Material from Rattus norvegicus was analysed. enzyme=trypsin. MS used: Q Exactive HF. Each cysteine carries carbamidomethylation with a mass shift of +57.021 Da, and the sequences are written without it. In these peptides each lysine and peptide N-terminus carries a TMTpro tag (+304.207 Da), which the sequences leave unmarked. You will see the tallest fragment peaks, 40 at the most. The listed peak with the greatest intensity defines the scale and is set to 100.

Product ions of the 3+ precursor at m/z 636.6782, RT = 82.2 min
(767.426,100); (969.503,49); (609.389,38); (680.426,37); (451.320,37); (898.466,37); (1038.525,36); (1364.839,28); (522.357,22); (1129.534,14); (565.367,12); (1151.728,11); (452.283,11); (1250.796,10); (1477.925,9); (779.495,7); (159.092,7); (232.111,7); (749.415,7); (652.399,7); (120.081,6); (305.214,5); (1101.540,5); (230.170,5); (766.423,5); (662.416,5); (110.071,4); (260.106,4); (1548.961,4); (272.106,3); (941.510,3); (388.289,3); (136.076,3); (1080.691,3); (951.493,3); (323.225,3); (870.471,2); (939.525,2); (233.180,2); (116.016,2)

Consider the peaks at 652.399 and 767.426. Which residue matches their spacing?
The spacing of 115.027 matches aspartate (D), whose residue mass is 115.027.

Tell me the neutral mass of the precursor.
Take the m/z, subtract 1.00728, multiply what remains by 3, and you get 1907.013 Da.

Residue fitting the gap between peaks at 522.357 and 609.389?
Measured gap 87.032 versus residue mass 87.032: a match to serine (S).

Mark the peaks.
451.320 → y1
522.357 → y2
609.389 → y3
680.426 → y4
779.495 → y5
939.525 → y6
452.283 → b1
565.367 → b2
652.399 → b3
767.426 → b4
898.466 → b5
969.503 → b6
1129.534 → b7
662.416 → y4-H2O
749.415 → b4-H2O
951.493 → b6-H2O
870.471 → a5
941.510 → a6
1101.540 → a7
232.111 → internal-CV-CO
260.106 → internal-CV
120.081 → F immonium
305.214 → tag ion

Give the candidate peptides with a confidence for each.
FLSDMACVASAK
Est. probability: 99%

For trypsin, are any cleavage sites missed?
Missed sites: 0.

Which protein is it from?
FERM and PDZ domain-containing protein 4 (Frmpd4, A0A8I6ALA6), residues 1148 to 1159.